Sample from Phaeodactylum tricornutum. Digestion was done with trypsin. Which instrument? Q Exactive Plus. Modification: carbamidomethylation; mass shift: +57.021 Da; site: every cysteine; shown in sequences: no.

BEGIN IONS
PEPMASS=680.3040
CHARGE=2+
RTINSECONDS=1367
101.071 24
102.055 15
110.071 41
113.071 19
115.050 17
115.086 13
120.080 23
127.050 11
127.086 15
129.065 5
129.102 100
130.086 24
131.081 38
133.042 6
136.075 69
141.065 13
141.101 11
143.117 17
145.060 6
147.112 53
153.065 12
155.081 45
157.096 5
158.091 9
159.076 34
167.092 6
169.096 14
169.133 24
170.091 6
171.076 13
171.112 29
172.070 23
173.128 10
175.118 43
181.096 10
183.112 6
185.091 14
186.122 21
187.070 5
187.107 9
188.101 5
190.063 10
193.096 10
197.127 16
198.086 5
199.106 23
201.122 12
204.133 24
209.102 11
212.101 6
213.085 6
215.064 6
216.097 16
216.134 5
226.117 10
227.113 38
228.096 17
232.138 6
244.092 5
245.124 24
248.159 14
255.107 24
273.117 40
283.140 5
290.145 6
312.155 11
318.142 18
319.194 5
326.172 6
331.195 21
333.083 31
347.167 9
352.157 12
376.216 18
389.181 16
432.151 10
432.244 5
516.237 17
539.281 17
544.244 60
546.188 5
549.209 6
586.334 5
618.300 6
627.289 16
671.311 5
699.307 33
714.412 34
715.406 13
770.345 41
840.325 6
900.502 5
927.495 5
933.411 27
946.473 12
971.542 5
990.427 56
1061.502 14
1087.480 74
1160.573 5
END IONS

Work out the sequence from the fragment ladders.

Converting the precursor at m/z 680.3040 (2+) to neutral mass gives 1358.593 Da.

y ions: C-terminus first, starting mass water plus a proton (19.018):
y1 147.112: +128.094 = K
y2 248.159: +101.047 = T
y3 319.194: +71.035 = A
y4 376.216: +57.022 = G
y5 539.281: +163.065 = Y
y6 699.307: +160.026 = C(+57.02)
y7 770.345: +71.038 = A
y8 933.411: +163.066 = Y
y9 990.427: +57.016 = G
y10 1087.480: +97.053 = P
Remaining mass between the last y ion and MH+: 272.12 = a gap, left open

b ions: N-terminus first, starting mass one proton (1.007):
b 115.050: +114.043 = a gap consistent with N, or G + G
b 172.070: +57.020 = G
b 273.117: +101.047 = T

That gives <gap 114.043>GTPGYACYGATK; these steps do not settle the rest.

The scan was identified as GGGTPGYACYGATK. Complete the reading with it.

GG weighs 114.043, for the gap of 114.043.
Whole peptide: calculated 1358.593 Da, measured 1358.593.

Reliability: 0.99
Matched peaks: b(2) (115.050), y(1)-H2O (129.102), y(1)-NH3 (130.086), C(cam) immonium (133.042), Y immonium (136.075), y(1) (147.112), b(3) (172.070), int. GGT-H2O (198.086), int. GGT (216.097), a(4) (245.124), y(2) (248.159), b(4)-H2O (255.107), b(4) (273.117), int. PGY (318.142), y(3) (319.194), b(5)-H2O (352.157), y(4) (376.216), int. PGYA (389.181), y(5) (539.281), y(10)++ (544.244), int. PGYAC (549.209), y(6) (699.307), y(7) (770.345), y(8) (933.411), y(9) (990.427), y(10) (1087.480)